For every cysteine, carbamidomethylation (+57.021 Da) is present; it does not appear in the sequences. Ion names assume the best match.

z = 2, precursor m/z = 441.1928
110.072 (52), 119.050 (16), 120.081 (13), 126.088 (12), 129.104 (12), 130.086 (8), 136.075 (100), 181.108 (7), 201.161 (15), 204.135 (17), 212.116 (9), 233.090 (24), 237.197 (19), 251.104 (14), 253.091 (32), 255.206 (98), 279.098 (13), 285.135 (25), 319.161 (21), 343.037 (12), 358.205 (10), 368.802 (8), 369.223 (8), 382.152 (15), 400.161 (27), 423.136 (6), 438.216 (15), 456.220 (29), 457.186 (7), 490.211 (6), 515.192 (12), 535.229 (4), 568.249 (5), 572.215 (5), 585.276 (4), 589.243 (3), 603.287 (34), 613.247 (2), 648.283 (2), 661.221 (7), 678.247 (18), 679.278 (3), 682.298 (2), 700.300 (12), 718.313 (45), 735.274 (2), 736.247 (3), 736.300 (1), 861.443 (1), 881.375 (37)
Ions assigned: 204.135 is y2 +GK; 319.161 is y3 +D; 456.220 is y4 +H; 603.287 is y5 +F; 718.313 is y6 +D; 279.098 is b2 +YD; 678.247 is b5 +FHD; 735.274 is b6 +G; 129.104 is y1-18; 130.086 is y1-17; 438.216 is y4-18; 585.276 is y5-18; 700.300 is y6-18; 251.104 is a2; 881.375 is parent; 253.091 is HD internal; 285.135 is FH internal; 400.161 is DFH internal; 457.186 is FHDG internal; 515.192 is DFHD internal; 110.072 is imm. H; 120.081 is imm. F; 136.075 is imm. Y
Call: YDFHDGK - 99%
Formula: C40H52N10O13; Error: -0.5 ppm; Share of listed intensity explained: 64%; Bonds covered: 6 of 6; Measured neutral mass: 880.371 Da; Residues whose order the peaks leave open: none

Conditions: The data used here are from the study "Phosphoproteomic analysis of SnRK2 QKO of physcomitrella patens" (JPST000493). Conditions of this sample: organism: Physcomitrella patens. Proteins were proteolysed with trypsin. The spectra were recorded on TripleTOF 5600.